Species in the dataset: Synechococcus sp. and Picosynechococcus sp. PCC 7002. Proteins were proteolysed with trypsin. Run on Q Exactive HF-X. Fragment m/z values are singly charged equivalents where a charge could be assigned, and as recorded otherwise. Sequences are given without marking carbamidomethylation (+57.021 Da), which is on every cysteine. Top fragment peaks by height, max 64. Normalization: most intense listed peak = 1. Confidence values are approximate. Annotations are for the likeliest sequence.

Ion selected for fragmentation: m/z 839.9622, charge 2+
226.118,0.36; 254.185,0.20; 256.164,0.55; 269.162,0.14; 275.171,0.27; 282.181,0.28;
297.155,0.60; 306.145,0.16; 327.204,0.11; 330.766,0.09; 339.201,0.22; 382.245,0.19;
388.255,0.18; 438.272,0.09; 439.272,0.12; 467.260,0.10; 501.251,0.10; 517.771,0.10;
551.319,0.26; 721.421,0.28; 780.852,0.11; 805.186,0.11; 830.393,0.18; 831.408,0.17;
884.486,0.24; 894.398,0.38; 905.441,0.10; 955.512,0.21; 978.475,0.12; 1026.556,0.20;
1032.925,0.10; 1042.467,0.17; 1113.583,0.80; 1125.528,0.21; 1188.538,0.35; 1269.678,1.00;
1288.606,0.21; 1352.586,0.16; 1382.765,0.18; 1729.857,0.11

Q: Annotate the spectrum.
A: y3 at 275.171, y4 at 388.255, y5 at 551.319, y7 at 721.421, y8 at 884.486, y10 at 1026.556, y11 at 1113.583, y13 at 1269.678, y14 at 1382.765, b3 at 226.118, b4 at 297.155, b6 at 467.260, a4 at 269.162, PAI internal at 282.181, AAY internal at 306.145, PAIG internal at 339.201, PAIGV internal at 438.272

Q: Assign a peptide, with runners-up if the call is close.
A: GAPAIGVSAAYGLYLGAK
Certainty: high
Also possible: none

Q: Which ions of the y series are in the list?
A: y3, y4, y5, y7, y8, y10, y11, y13 and y14.

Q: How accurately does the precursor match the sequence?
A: The error is +0.5 ppm, given a calculated m/z of 839.9618.